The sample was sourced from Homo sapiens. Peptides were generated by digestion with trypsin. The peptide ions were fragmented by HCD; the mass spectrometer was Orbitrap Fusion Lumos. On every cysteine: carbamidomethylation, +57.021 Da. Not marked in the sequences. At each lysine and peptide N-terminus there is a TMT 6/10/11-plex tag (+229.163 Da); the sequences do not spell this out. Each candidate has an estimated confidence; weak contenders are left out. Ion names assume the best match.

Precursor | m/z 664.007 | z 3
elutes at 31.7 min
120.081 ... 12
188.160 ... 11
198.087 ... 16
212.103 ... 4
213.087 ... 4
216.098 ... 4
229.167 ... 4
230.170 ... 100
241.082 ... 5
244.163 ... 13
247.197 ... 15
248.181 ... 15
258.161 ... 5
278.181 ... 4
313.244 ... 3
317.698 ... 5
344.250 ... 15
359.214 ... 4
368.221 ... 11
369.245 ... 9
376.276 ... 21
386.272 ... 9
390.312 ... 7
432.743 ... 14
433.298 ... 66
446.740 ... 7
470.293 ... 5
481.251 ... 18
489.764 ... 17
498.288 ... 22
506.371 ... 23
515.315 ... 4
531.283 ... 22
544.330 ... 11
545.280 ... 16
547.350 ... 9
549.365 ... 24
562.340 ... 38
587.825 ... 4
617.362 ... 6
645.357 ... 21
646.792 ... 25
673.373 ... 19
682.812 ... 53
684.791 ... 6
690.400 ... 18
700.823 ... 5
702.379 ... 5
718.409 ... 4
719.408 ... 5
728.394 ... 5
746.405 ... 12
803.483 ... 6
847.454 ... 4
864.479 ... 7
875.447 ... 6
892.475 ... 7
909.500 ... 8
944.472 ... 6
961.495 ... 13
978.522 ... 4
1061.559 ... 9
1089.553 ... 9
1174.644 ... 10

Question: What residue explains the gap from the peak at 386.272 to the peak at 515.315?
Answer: A gap of 129.043 fits glutamate (E), residue mass 129.043.

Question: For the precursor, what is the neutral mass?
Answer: 1988.999 Da, the result of (m/z minus 1.00728) times 3.

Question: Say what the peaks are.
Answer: intact tag 230.170, y2 433.298, y3 562.340, b2-NH3 498.288, y1 376.276, b3-NH3 645.357, y4-NH3 673.373, b6-H3PO4 2+ 481.251, y4 690.400, b7-H3PO4 2+ 545.280, b6-H3PO4 961.495, b4-NH3 746.405, immonium F 120.081, y3-H2O 544.330, b1 386.272, b7-H3PO4 1089.553, b5 892.475, b5 2+ 446.740, a5 864.479, b5-NH3 875.447, y5 803.483, b2 2+ 258.161, b2 515.315

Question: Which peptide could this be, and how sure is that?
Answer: REFTES(ph)QLQEGK
Match confidence: almost certain, 99%

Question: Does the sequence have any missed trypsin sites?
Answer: 1, on the C-terminal side of R1.

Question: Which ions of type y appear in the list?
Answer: y1, y2, y3, y4 and y5.